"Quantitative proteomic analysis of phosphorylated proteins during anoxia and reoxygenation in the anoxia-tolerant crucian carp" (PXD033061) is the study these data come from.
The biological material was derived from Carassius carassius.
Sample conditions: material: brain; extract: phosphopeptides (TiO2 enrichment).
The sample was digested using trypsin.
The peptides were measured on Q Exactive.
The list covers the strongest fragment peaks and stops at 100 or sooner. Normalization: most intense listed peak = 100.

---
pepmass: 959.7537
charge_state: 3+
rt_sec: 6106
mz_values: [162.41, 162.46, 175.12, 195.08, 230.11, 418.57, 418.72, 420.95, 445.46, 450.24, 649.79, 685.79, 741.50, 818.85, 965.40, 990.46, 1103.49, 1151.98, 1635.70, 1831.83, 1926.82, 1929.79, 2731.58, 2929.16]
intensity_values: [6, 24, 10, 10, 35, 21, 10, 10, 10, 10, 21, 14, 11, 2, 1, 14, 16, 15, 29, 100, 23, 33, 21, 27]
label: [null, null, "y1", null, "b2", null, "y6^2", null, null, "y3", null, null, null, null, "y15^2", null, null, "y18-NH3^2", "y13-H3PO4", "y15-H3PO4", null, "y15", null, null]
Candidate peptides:
1) TQQSLQDFPVVDS[Phospho]EEEEEKEFQR, probability 0.90
Modified residues: phosphorylation on S13; Calculated monoisotopic mass: 2876.2389 Da; Mass error: +0.1 ppm; Bond coverage: 5 of 22; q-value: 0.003; From protein: Tuftelin-interacting protein 11 (LOC113041179, A0A6P6J7H5)